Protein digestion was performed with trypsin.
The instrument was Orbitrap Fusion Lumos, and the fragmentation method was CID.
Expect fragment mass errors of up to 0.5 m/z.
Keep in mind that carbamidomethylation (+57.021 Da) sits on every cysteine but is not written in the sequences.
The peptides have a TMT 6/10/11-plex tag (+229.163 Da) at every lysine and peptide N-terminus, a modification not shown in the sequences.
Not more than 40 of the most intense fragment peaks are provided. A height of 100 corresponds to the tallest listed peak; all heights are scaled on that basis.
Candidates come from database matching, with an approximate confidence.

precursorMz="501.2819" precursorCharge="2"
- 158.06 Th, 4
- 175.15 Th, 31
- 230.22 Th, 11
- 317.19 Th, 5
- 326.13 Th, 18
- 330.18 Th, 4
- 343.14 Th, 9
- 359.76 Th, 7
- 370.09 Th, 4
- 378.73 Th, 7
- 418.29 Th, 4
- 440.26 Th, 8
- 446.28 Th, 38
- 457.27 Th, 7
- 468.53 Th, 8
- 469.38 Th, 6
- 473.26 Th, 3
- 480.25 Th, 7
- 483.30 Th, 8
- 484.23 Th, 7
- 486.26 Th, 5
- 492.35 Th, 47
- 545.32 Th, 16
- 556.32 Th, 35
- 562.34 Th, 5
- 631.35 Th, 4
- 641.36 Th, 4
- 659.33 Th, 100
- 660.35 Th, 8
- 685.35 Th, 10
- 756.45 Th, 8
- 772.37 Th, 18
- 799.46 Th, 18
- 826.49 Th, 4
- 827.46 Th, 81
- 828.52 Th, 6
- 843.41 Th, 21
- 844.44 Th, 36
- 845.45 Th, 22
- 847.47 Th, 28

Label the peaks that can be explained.
175.15,y1+
457.27,y4+
556.32,y5+
685.35,y6+
317.19,b1+
446.28,b2+
545.32,b3+
659.33,b4+
756.45,b5+
827.46,b6+
158.06,y1-NH3+
326.13,y3-NH3+
440.26,y4-NH3+
641.36,b4-H2O+
418.29,a2+
631.35,a4+
799.46,a6+
343.14,y3+ or y6++
492.35,p-H2O++
660.35,b4+ iso1
828.52,b6+ iso1

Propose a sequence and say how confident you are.
SEVNPAR
Assignment confidence: high, 99%
Close rivals: nothing close

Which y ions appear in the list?
y1, y4, y5 and y6.

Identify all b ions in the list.
b1, b2, b3, b4, b5 and b6.

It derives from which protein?
Mitotic checkpoint serine/threonine-protein kinase BUB1 (BUB1, O43683), residues 318 to 324.

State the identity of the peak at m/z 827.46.
The signal at m/z 827.46 is annotated b6+: the first 6 residues (SEVNPA), charge 1+.